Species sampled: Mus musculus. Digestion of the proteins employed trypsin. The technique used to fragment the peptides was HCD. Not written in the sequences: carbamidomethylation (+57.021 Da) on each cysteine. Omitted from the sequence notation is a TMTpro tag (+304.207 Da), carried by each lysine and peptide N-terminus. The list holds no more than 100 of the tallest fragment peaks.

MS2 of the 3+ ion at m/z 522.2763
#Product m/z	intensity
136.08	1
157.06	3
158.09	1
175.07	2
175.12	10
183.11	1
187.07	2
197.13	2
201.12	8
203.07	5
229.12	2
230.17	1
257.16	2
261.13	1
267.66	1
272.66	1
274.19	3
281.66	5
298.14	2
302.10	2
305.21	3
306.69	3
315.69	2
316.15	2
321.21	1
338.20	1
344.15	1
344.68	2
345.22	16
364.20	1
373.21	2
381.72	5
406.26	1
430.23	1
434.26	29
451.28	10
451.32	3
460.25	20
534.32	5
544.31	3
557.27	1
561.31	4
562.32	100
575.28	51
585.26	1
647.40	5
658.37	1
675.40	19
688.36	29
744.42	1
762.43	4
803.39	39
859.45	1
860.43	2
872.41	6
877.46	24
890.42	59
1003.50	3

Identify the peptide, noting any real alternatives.
1) EQISDIDDAVR 0.99

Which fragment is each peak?
| m/z | ion |
|---|---|
| 158.09 | y1-NH3 |
| 175.07 | internal SD-CO |
| 175.12 | y1 |
| 183.11 | internal IS-H2O |
| 187.07 | internal DA |
| 201.12 | internal IS |
| 203.07 | internal SD |
| 229.12 | internal DI |
| 257.16 | y2-NH3 |
| 274.19 | y2 |
| 298.14 | internal ISD-H2O |
| 302.10 | internal DDA |
| 305.21 | whole tag |
| 316.15 | internal ISD |
| 344.15 | internal DID |
| 344.68 | y6 2+ |
| 345.22 | y3 |
| 406.26 | a1 |
| 434.26 | b1 |
| 460.25 | y4 |
| 534.32 | a2 |
| 544.31 | b2-H2O |
| 557.27 | y5-H2O |
| 562.32 | b2 |
| 575.28 | y5 |
| 647.40 | a3 |
| 658.37 | b3-NH3 |
| 675.40 | b3 |
| 688.36 | y6 |
| 744.42 | b4-H2O |
| 762.43 | b4 |
| 803.39 | y7 |
| 859.45 | b5-H2O |
| 860.43 | b5-NH3 |
| 872.41 | y8-H2O |
| 877.46 | b5 |
| 890.42 | y8 |
| 1003.50 | y9 |

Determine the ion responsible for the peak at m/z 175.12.
The peak at m/z 175.12 belongs to y1, i.e. the last residue (R), charge 1+.